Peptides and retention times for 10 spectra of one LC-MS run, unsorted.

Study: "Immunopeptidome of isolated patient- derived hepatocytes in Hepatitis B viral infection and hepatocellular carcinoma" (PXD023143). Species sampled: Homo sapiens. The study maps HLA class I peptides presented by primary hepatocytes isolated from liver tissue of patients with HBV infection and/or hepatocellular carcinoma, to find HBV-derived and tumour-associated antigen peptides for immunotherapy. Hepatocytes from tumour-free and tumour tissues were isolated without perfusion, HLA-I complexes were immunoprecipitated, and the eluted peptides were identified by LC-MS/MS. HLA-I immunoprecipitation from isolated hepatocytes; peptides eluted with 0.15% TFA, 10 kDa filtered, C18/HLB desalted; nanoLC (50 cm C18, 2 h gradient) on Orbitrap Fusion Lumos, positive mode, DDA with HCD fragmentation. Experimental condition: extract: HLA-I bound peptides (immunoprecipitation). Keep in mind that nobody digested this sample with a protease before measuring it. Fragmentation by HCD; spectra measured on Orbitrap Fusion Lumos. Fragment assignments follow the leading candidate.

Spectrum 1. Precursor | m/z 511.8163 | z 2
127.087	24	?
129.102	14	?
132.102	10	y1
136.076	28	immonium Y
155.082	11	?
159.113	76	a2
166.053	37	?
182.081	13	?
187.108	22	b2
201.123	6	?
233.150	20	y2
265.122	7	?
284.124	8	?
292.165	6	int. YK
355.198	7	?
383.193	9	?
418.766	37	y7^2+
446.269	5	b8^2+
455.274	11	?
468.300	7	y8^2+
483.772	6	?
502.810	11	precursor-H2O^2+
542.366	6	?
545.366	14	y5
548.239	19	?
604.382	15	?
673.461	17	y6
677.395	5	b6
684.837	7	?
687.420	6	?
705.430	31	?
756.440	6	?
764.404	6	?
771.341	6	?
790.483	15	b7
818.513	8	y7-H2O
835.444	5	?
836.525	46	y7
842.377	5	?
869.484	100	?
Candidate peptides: {"SVYKKALTL": "confident, 99%"}
Recorded at 44.3 min

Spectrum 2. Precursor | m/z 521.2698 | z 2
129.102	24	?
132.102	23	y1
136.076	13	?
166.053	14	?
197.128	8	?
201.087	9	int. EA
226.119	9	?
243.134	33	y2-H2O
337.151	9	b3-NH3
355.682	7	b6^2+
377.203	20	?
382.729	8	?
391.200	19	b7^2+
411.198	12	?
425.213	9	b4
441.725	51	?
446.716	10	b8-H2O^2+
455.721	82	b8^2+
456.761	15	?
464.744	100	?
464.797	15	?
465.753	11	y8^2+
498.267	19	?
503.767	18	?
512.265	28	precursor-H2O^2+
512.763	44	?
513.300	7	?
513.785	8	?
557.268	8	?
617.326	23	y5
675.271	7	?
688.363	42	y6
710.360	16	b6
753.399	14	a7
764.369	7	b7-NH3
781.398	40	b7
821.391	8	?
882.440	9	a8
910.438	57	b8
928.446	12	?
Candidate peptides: {"(-17.03)-QNKAREAEL": "confident, 99%"}
Recorded at 31.9 min

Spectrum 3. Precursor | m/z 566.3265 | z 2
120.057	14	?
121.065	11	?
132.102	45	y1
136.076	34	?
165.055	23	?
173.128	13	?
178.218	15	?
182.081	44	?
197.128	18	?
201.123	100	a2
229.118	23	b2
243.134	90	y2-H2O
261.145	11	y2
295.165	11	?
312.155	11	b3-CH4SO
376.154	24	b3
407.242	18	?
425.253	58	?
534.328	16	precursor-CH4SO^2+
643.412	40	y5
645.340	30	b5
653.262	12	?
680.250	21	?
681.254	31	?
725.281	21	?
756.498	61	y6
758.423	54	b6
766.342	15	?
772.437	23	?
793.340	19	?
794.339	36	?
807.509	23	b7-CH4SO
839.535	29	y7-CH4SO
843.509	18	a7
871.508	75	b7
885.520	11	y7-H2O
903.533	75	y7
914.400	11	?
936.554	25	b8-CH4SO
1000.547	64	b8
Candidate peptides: {"DLM(+15.99)IRLLEL": "confident, 99%"}
Recorded at 90.7 min

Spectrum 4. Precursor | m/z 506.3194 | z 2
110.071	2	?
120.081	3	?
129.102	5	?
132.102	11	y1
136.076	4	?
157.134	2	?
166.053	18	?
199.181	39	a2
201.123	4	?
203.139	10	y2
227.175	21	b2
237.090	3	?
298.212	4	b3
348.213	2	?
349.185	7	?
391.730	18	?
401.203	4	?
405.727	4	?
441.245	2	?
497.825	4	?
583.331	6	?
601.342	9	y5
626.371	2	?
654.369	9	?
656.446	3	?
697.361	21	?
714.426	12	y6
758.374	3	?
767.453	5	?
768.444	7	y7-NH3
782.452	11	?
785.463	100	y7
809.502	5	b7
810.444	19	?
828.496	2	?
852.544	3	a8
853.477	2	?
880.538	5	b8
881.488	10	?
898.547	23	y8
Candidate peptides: {"ILAIRQNAL": "confident, 99%"}
Recorded at 56.6 min

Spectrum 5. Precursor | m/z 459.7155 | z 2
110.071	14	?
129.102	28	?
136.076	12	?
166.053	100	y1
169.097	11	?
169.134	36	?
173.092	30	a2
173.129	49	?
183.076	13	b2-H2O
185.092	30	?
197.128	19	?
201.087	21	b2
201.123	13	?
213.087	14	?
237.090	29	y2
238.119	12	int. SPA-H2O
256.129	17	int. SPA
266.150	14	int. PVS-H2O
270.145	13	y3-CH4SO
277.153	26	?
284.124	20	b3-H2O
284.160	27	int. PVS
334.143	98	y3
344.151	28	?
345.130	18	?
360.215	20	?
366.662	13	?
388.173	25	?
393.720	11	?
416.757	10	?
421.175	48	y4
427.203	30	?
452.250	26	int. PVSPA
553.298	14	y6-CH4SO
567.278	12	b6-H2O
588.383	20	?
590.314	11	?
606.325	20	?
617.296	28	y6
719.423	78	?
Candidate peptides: {"EATPVSPAM(+15.99)": "confident, 99%"}
Recorded at 34.7 min

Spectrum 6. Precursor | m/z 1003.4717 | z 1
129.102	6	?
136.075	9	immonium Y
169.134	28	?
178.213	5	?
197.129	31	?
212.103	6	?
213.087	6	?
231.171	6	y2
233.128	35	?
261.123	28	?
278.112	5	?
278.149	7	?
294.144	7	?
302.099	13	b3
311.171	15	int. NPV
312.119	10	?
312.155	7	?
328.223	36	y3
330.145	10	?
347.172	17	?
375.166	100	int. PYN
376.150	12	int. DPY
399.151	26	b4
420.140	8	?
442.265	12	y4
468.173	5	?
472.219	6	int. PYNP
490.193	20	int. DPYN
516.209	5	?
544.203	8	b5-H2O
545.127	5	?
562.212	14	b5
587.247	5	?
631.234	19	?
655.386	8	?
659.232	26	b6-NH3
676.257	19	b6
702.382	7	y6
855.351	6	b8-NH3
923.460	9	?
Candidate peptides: {"DADPYNPVL": "confident, 99%"}
Recorded at 66.7 min

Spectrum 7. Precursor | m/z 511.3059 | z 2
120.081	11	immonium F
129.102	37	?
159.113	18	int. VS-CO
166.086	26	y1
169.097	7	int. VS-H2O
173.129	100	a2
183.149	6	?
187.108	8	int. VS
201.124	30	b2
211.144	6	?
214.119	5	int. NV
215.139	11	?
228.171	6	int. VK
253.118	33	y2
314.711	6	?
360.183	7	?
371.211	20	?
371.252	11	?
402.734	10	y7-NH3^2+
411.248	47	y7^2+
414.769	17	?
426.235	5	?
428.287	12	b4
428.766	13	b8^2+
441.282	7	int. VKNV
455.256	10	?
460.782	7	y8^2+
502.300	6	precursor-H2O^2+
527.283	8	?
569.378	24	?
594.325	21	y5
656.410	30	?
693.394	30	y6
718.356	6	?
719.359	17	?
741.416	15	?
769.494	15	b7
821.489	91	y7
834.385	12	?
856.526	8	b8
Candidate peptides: {"TVKVKNVSF": "confident, 99%"}
Recorded at 41.6 min

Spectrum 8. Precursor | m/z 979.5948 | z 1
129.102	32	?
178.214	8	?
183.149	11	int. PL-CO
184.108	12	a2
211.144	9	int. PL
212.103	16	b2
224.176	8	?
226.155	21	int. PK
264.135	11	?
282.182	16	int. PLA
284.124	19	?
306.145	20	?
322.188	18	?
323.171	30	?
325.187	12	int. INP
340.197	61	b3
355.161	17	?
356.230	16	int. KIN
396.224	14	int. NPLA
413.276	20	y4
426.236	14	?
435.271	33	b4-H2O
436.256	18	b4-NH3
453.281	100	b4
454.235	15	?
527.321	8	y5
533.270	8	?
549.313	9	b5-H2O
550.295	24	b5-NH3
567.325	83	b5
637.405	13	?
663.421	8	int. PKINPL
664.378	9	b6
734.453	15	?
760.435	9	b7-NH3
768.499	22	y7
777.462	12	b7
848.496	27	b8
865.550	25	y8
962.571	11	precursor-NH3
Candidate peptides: {"NPKINPLAL": "confident, 99%"}
Recorded at 64.6 min

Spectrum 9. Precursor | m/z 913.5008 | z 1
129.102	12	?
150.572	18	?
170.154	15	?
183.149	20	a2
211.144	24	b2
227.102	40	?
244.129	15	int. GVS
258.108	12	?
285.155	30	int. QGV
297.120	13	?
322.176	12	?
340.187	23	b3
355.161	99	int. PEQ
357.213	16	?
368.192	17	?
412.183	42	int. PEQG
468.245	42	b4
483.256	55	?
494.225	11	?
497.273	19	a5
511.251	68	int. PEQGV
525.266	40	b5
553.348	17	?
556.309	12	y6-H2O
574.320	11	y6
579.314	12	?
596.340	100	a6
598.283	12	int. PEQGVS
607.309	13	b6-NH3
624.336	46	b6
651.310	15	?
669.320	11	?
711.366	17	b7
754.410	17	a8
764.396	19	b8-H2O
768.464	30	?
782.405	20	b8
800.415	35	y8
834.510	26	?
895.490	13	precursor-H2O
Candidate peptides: {"LPEQGVSAL": "confident, 99%"}
Recorded at 58.0 min

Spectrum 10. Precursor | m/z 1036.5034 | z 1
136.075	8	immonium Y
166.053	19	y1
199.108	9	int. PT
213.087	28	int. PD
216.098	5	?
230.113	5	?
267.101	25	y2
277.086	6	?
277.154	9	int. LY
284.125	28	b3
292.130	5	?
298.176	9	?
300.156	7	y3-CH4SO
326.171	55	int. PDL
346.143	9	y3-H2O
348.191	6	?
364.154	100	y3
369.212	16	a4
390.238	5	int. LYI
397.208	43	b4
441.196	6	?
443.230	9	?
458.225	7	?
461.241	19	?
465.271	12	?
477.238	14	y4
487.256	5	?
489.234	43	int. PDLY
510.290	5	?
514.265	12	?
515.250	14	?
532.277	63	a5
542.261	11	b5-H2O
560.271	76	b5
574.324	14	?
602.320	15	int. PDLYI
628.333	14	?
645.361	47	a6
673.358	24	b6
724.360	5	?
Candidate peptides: {"APDLYIPTM(+15.99)": "confident, 99%"}
Recorded at 66.7 min